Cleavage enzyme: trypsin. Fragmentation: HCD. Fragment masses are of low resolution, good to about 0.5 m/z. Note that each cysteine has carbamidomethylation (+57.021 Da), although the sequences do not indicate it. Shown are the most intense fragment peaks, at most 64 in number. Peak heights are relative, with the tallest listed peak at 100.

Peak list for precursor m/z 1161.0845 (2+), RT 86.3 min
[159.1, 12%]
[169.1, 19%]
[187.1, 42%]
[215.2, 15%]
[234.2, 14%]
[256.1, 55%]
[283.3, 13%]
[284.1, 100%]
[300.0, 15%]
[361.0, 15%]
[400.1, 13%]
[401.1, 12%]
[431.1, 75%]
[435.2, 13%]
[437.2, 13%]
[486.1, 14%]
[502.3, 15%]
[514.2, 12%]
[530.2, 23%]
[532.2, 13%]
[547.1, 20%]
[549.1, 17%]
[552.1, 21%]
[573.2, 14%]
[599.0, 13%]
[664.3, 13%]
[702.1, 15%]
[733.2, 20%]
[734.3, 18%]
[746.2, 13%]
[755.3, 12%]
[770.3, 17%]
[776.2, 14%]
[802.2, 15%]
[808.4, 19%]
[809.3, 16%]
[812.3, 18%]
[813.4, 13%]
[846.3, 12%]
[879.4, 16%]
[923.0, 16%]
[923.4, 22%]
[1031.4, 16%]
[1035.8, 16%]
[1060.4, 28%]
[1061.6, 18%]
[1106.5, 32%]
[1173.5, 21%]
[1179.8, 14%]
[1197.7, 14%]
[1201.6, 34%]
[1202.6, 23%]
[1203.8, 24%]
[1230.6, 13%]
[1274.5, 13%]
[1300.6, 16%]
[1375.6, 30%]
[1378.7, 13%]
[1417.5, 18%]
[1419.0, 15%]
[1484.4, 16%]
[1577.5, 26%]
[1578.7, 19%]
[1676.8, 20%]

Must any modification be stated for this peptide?
The answer is no.

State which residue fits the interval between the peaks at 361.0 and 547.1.
For a gap of 186.1, the match is tryptophan (W), with residue mass 186.1.

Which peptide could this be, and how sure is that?
TIPWFVSDTTIHDFNWTIK, 0.99

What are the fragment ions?
imm(W) = 159.1; a(2) = 187.1; b(2) = 215.2; a(3) = 284.1; y(3) = 361.0; y(4)-NH3 = 530.2; y(4) = 547.1; y(6) = 808.4; y(7) = 923.4; y(8) = 1060.4; y(9) = 1173.5; y(10) = 1274.5; y(11) = 1375.6; y(13) = 1577.5; y(13) isotope = 1578.7; y(14) = 1676.8